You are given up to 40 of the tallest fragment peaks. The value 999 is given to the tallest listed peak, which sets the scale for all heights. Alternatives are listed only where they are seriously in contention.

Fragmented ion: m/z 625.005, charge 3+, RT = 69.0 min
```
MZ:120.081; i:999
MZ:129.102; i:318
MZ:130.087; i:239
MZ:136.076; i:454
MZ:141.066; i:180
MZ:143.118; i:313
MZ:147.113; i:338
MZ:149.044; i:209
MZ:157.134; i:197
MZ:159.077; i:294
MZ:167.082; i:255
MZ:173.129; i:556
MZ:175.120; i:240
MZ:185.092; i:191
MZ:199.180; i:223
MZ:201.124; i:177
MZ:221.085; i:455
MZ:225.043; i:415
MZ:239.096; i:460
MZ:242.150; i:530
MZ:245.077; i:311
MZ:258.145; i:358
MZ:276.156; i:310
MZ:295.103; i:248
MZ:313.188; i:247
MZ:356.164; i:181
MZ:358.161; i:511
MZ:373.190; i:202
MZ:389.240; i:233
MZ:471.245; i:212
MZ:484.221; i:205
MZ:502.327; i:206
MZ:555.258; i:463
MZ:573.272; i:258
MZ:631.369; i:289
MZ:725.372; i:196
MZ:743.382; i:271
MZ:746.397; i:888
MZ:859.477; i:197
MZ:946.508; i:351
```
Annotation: 147.113 is y1 +K | 276.156 is y2 +E | 389.240 is y3 +I | 502.327 is y4 +L | 631.369 is y5 +E | 746.397 is y6 +D | 859.477 is y7 +I | 946.508 is y8 +S | 573.272 is b5 | 743.382 is b7 +LG | 129.102 is y1-H2O | 130.087 is y1-NH3 | 258.145 is y2-H2O | 356.164 is b3-H2O | 484.221 is b4-H2O | 555.258 is b5-H2O | 725.372 is b7-H2O | 242.150 is int. ALG | 313.188 is int. LQA | 358.161 is int. IDE | 373.190 is int. MLQ | 471.245 is int. IDEL
Possible peptides: {"EMLQALGLASIDELIEK": "99%"}
Formula: C82H141N19O28S; Calculated mass: 1871.9914 Da; Explained intensity: 53%; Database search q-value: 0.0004; Protein match: Glycine dehydrogenase (decarboxylating), mitochondrial (Gldc, Q91W43); Location: 82-98; Order not shown by the fragments: E1-A5, L6-G7, L8-A9

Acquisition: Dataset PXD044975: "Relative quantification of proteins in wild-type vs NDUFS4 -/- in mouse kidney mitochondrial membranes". This sample is of Mus musculus origin. Kidney mitochondrial membranes (20 µg) digested with trypsin in 0.5% deoxycholate for 48 h; deoxycholate removed by ethyl acetate extraction; nano C18 reverse-phase LC, 84 min gradient; Q Exactive Plus, HCD top-10 DDA, label-free. Sample details: material: kidney mitochondrial membranes; genotype: wild type; health: healthy; time: age 4-5 weeks. Proteolysis: trypsin. The experiment used HCD for fragmentation.